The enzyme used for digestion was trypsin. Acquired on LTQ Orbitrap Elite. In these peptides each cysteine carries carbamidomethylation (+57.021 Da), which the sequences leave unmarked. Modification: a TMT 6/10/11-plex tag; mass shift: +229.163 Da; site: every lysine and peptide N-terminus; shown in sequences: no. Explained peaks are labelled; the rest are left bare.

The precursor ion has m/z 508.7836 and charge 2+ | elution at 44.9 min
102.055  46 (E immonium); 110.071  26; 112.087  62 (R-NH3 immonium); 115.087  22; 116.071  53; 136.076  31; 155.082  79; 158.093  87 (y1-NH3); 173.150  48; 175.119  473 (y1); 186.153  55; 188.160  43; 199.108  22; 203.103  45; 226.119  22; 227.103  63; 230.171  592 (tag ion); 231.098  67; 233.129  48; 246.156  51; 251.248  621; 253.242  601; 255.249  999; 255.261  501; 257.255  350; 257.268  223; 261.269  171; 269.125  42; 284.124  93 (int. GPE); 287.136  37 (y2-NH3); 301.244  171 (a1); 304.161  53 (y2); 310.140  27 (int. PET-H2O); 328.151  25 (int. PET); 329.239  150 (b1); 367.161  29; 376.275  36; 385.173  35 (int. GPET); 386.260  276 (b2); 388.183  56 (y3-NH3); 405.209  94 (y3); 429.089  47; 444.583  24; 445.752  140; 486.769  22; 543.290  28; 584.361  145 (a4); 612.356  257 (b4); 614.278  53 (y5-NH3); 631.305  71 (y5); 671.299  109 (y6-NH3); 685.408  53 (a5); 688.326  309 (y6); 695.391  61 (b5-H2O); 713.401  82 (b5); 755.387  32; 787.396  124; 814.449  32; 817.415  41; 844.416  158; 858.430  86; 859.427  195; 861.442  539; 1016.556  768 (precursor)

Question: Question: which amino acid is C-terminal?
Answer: That is arginine (R).

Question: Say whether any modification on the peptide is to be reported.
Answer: No modifications to list.

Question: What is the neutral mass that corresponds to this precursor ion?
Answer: 1015.553 Da, where the mass equals 2 times (m/z − 1.00728).

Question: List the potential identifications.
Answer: VGPETER
Posterior probability: 0.98
Alternatives: n/a